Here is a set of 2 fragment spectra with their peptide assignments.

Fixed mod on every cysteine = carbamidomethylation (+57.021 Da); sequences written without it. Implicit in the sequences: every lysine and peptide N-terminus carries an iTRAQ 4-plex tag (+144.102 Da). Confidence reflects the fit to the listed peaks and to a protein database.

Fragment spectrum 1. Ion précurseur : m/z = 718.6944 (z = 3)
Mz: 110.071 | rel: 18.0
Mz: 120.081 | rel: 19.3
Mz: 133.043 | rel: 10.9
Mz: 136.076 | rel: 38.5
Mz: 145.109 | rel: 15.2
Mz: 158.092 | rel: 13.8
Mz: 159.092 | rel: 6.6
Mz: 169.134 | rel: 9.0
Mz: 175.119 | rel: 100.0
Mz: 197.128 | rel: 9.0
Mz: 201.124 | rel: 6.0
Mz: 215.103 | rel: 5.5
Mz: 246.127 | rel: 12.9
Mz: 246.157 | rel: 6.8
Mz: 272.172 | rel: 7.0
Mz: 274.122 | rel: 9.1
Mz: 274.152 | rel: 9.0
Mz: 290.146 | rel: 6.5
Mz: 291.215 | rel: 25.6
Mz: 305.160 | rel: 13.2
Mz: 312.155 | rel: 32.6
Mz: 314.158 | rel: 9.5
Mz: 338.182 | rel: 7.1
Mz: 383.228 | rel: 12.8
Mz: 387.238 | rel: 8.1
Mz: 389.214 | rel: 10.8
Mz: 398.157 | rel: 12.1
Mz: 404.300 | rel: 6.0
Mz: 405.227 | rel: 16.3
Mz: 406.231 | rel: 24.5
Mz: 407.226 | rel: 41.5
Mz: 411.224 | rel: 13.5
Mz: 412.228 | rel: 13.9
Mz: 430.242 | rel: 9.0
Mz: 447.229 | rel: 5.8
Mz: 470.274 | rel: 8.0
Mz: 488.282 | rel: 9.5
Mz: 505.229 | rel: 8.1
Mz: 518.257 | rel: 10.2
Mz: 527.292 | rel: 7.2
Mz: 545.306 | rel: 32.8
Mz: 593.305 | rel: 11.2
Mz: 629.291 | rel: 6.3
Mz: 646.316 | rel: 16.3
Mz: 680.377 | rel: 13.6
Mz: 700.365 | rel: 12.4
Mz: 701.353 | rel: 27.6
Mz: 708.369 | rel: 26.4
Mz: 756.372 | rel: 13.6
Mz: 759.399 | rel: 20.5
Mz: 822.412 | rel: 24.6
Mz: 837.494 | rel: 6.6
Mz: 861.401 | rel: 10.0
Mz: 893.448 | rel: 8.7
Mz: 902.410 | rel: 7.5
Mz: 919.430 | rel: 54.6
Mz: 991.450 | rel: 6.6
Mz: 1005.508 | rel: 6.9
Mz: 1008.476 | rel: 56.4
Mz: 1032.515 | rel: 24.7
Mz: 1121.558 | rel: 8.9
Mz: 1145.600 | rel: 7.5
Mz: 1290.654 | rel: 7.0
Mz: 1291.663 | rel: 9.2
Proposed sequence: ELTGYNADLICLQEVDR isolated at M+1
How sure: 99%
Mods: only the fixed ones
Bond coverage: 16 of 16
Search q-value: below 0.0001
Order not fixed by the main ion series: none
Matched peaks:
Mz: 110.071 | rel: 18.0 | assignment: unknown
Mz: 120.081 | rel: 19.3 | assignment: unknown
Mz: 133.043 | rel: 10.9 | assignment: imm C(cam)
Mz: 136.076 | rel: 38.5 | assignment: imm Y
Mz: 145.109 | rel: 15.2 | assignment: tag ion
Mz: 158.092 | rel: 13.8 | assignment: y1-NH3
Mz: 159.092 | rel: 6.6 | assignment: unknown
Mz: 169.134 | rel: 9.0 | assignment: unknown
Mz: 175.119 | rel: 100.0 | assignment: y1
Mz: 197.128 | rel: 9.0 | assignment: unknown
Mz: 201.124 | rel: 6.0 | assignment: unknown
Mz: 215.103 | rel: 5.5 | assignment: int(VD)
Mz: 246.127 | rel: 12.9 | assignment: int(IC-CO)
Mz: 246.157 | rel: 6.8 | assignment: a1
Mz: 272.172 | rel: 7.0 | assignment: unknown
Mz: 274.122 | rel: 9.1 | assignment: int(IC)
Mz: 274.152 | rel: 9.0 | assignment: b1
Mz: 290.146 | rel: 6.5 | assignment: y2
Mz: 291.215 | rel: 25.6 | assignment: unknown
Mz: 305.160 | rel: 13.2 | assignment: unknown
Mz: 312.155 | rel: 32.6 | assignment: unknown
Mz: 314.158 | rel: 9.5 | assignment: unknown
Mz: 338.182 | rel: 7.1 | assignment: unknown
Mz: 383.228 | rel: 12.8 | assignment: unknown
Mz: 387.238 | rel: 8.1 | assignment: b2
Mz: 389.214 | rel: 10.8 | assignment: y3
Mz: 398.157 | rel: 12.1 | assignment: unknown
Mz: 404.300 | rel: 6.0 | assignment: unknown
Mz: 405.227 | rel: 16.3 | assignment: unknown
Mz: 406.231 | rel: 24.5 | assignment: unknown
Mz: 407.226 | rel: 41.5 | assignment: unknown
Mz: 411.224 | rel: 13.5 | assignment: unknown
Mz: 412.228 | rel: 13.9 | assignment: unknown
Mz: 430.242 | rel: 9.0 | assignment: unknown
Mz: 447.229 | rel: 5.8 | assignment: unknown
Mz: 470.274 | rel: 8.0 | assignment: b3-H2O
Mz: 488.282 | rel: 9.5 | assignment: b3
Mz: 505.229 | rel: 8.1 | assignment: unknown
Mz: 518.257 | rel: 10.2 | assignment: y4
Mz: 527.292 | rel: 7.2 | assignment: b4-H2O
Mz: 545.306 | rel: 32.8 | assignment: b4
Mz: 593.305 | rel: 11.2 | assignment: unknown
Mz: 629.291 | rel: 6.3 | assignment: y5-NH3
Mz: 646.316 | rel: 16.3 | assignment: y5
Mz: 680.377 | rel: 13.6 | assignment: a5
Mz: 700.365 | rel: 12.4 | assignment: unknown
Mz: 701.353 | rel: 27.6 | assignment: unknown
Mz: 708.369 | rel: 26.4 | assignment: b5
Mz: 756.372 | rel: 13.6 | assignment: unknown
Mz: 759.399 | rel: 20.5 | assignment: y6
Mz: 822.412 | rel: 24.6 | assignment: b6
Mz: 837.494 | rel: 6.6 | assignment: unknown
Mz: 861.401 | rel: 10.0 | assignment: unknown
Mz: 893.448 | rel: 8.7 | assignment: b7
Mz: 902.410 | rel: 7.5 | assignment: y7-NH3
Mz: 919.430 | rel: 54.6 | assignment: y7
Mz: 991.450 | rel: 6.6 | assignment: b8-NH3
Mz: 1005.508 | rel: 6.9 | assignment: unknown
Mz: 1008.476 | rel: 56.4 | assignment: b8
Mz: 1032.515 | rel: 24.7 | assignment: y8
Mz: 1121.558 | rel: 8.9 | assignment: b9
Mz: 1145.600 | rel: 7.5 | assignment: y9
Mz: 1290.654 | rel: 7.0 | assignment: unknown
Mz: 1291.663 | rel: 9.2 | assignment: unknown

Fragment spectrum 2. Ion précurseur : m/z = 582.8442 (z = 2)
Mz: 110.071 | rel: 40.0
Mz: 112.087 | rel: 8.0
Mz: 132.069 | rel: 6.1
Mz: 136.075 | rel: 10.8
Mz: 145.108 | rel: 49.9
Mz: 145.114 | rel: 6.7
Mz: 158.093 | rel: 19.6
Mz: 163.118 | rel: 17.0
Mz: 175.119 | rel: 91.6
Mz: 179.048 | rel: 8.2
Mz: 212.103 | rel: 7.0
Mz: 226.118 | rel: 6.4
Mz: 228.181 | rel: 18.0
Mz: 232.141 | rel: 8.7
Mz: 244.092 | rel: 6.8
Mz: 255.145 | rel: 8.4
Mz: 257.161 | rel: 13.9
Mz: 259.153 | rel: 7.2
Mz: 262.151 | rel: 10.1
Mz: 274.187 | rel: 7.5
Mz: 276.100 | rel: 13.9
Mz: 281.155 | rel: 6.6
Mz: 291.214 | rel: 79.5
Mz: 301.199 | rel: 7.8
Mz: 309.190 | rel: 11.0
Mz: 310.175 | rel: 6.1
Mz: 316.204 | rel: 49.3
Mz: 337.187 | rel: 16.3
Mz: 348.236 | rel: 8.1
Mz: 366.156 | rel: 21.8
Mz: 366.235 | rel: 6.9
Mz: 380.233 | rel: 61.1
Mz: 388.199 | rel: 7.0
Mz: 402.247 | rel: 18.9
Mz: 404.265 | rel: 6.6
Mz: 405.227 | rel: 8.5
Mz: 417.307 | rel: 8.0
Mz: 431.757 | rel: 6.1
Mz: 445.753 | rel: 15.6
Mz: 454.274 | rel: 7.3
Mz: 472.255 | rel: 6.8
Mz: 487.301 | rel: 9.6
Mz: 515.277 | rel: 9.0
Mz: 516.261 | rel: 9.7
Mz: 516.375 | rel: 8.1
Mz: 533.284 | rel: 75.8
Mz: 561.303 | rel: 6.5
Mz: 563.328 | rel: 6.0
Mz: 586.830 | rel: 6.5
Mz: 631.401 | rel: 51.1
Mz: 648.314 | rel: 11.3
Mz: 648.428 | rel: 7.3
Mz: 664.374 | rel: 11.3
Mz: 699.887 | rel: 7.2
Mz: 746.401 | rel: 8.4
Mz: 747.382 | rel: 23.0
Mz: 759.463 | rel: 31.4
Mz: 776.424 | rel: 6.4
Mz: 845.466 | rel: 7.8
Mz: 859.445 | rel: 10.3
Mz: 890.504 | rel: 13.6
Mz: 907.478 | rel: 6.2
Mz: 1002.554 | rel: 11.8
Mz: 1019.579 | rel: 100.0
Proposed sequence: KVDQMVR isolated at M+1
How sure: 99%
Mods: only the fixed ones
Bond coverage: 6 of 6
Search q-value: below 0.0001
Order not fixed by the main ion series: none
Matched peaks:
Mz: 110.071 | rel: 40.0 | assignment: unknown
Mz: 112.087 | rel: 8.0 | assignment: imm R-NH3
Mz: 132.069 | rel: 6.1 | assignment: unknown
Mz: 136.075 | rel: 10.8 | assignment: unknown
Mz: 145.108 | rel: 49.9 | assignment: tag ion
Mz: 145.114 | rel: 6.7 | assignment: unknown
Mz: 158.093 | rel: 19.6 | assignment: y1-NH3
Mz: 163.118 | rel: 17.0 | assignment: unknown
Mz: 175.119 | rel: 91.6 | assignment: y1
Mz: 179.048 | rel: 8.2 | assignment: unknown
Mz: 212.103 | rel: 7.0 | assignment: unknown
Mz: 226.118 | rel: 6.4 | assignment: unknown
Mz: 228.181 | rel: 18.0 | assignment: unknown
Mz: 232.141 | rel: 8.7 | assignment: unknown
Mz: 244.092 | rel: 6.8 | assignment: unknown
Mz: 255.145 | rel: 8.4 | assignment: unknown
Mz: 257.161 | rel: 13.9 | assignment: y2-NH3
Mz: 259.153 | rel: 7.2 | assignment: unknown
Mz: 262.151 | rel: 10.1 | assignment: unknown
Mz: 274.187 | rel: 7.5 | assignment: y2
Mz: 276.100 | rel: 13.9 | assignment: unknown
Mz: 281.155 | rel: 6.6 | assignment: unknown
Mz: 291.214 | rel: 79.5 | assignment: unknown
Mz: 301.199 | rel: 7.8 | assignment: unknown
Mz: 309.190 | rel: 11.0 | assignment: unknown
Mz: 310.175 | rel: 6.1 | assignment: unknown
Mz: 316.204 | rel: 49.3 | assignment: unknown
Mz: 337.187 | rel: 16.3 | assignment: unknown
Mz: 348.236 | rel: 8.1 | assignment: unknown
Mz: 366.156 | rel: 21.8 | assignment: unknown
Mz: 366.235 | rel: 6.9 | assignment: unknown
Mz: 380.233 | rel: 61.1 | assignment: b4++
Mz: 388.199 | rel: 7.0 | assignment: y3-NH3
Mz: 402.247 | rel: 18.9 | assignment: unknown
Mz: 404.265 | rel: 6.6 | assignment: unknown
Mz: 405.227 | rel: 8.5 | assignment: y3
Mz: 417.307 | rel: 8.0 | assignment: b1
Mz: 431.757 | rel: 6.1 | assignment: unknown
Mz: 445.753 | rel: 15.6 | assignment: b5++
Mz: 454.274 | rel: 7.3 | assignment: unknown
Mz: 472.255 | rel: 6.8 | assignment: unknown
Mz: 487.301 | rel: 9.6 | assignment: unknown
Mz: 515.277 | rel: 9.0 | assignment: y4-H2O
Mz: 516.261 | rel: 9.7 | assignment: y4-NH3
Mz: 516.375 | rel: 8.1 | assignment: b2
Mz: 533.284 | rel: 75.8 | assignment: y4
Mz: 561.303 | rel: 6.5 | assignment: unknown
Mz: 563.328 | rel: 6.0 | assignment: unknown
Mz: 586.830 | rel: 6.5 | assignment: unknown
Mz: 631.401 | rel: 51.1 | assignment: b3
Mz: 648.314 | rel: 11.3 | assignment: y5
Mz: 648.428 | rel: 7.3 | assignment: unknown
Mz: 664.374 | rel: 11.3 | assignment: unknown
Mz: 699.887 | rel: 7.2 | assignment: unknown
Mz: 746.401 | rel: 8.4 | assignment: unknown
Mz: 747.382 | rel: 23.0 | assignment: y6
Mz: 759.463 | rel: 31.4 | assignment: b4
Mz: 776.424 | rel: 6.4 | assignment: unknown
Mz: 845.466 | rel: 7.8 | assignment: unknown
Mz: 859.445 | rel: 10.3 | assignment: unknown
Mz: 890.504 | rel: 13.6 | assignment: b5
Mz: 907.478 | rel: 6.2 | assignment: unknown
Mz: 1002.554 | rel: 11.8 | assignment: unknown
Mz: 1019.579 | rel: 100.0 | assignment: unknown

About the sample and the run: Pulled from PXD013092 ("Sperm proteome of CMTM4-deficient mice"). Taxonomy: Mus musculus. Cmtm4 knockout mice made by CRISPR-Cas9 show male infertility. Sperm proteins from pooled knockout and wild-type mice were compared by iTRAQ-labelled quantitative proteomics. Conditions of this sample: material: sperm; itraq mix: Cmtm4 knockout and wild type. The digestion used trypsin. Acquired on Q Exactive.